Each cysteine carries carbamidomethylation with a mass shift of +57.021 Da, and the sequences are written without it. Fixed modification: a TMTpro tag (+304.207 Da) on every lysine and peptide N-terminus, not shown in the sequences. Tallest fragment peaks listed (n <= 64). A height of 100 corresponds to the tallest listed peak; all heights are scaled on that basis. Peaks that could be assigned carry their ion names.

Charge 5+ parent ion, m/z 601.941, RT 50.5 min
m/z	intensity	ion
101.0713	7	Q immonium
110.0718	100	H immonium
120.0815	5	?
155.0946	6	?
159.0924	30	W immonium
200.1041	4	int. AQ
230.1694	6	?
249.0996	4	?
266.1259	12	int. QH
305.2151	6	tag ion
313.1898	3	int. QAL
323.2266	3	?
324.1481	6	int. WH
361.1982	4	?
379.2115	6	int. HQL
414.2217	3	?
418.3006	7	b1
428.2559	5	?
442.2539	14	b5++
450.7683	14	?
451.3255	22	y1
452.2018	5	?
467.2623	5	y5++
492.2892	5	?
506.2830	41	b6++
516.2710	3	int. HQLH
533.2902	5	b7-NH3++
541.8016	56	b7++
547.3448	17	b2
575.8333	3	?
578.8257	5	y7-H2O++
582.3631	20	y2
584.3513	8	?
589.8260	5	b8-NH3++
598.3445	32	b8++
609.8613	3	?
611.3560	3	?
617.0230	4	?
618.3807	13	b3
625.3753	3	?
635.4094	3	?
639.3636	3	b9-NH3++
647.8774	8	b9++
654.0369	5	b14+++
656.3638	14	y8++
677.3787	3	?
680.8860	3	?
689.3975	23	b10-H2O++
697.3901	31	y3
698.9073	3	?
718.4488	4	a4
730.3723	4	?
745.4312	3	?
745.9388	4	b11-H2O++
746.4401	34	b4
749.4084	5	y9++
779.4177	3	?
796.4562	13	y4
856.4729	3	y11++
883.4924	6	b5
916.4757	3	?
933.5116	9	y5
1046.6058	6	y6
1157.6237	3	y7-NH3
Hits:
1. LEAQHQALVTLWHQLHVDMK (confident)
Modifications: only the fixed ones
Chemical formula: C124[13C]14H219N33[15N]4O35S
Calculated monoisotopic mass: 3004.6566 Da
Cleavages seen: 17 of 19
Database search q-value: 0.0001
Protein match: Plectin (Plec, Q9QXS1)
Residues: 1017-1036
Taxon: Mus musculus

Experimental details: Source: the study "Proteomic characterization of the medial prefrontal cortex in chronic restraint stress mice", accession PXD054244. Source species: Mus musculus. Conditions of this sample: material: medial prefrontal cortex. The protease used was trypsin. For these measurements the instrument was Orbitrap Fusion Lumos.